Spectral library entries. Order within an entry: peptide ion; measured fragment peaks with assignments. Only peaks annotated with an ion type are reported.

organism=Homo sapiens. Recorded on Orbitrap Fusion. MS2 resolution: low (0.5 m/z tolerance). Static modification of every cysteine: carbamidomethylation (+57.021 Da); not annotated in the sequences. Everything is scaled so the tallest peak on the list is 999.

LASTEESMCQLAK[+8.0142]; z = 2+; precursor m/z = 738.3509
137.17 507 y1-18
155.07 819 y1
157.09 676 a2
185.15 999 b2
226.20 311 y2
244.13 126 a3
254.14 176 b3-18
272.15 145 b3
339.28 187 y3
355.16 140 b4-18
467.28 206 y4
474.27 126 a5
627.35 350 y5
758.42 262 y6
759.36 121 y6 isotope
831.41 193 b8-18
845.42 712 y7
846.39 314 y7 isotope
956.45 125 y8-18
974.49 693 y8
975.47 381 y8 isotope
1085.45 130 y9-18
1103.50 577 y9
1104.50 297 y9 isotope
1204.53 226 y10
1205.47 163 y10 isotope
1291.55 453 y11
1292.55 251 y11 isotope
1362.62 170 y12
Estimated confidence: 99%

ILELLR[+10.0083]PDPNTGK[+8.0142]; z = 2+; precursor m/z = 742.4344
137.08 836 y1-18
155.07 568 y1
199.15 739 a2
209.11 361 b2-18
212.17 437 y2
227.14 370 b2
313.20 515 y3
356.17 292 b3
427.22 260 y4
524.26 999 y5
525.11 239 y5 isotope
564.31 224 b5-18
730.40 394 b6-18
734.35 372 p-17^2
736.33 242 y7
960.49 962 b8
1171.71 242 b10
1257.60 389 y11
Estimated confidence: 99%

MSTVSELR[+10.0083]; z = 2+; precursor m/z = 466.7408
167.12 124 y1-18
185.13 407 y1
191.10 432 a2
201.11 766 b2-18
219.07 160 b2
280.19 223 y2-18
298.22 752 y2
302.05 260 b3-18
427.23 93 y3
496.27 102 y4-18
514.27 945 y4
515.25 162 y4 isotope
613.35 521 y5
614.36 125 y5 isotope
696.32 66 y6-18
714.38 770 y6
715.35 212 y6 isotope
783.41 127 y7-18
801.38 999 y7
802.36 376 y7 isotope
Estimated confidence: 99%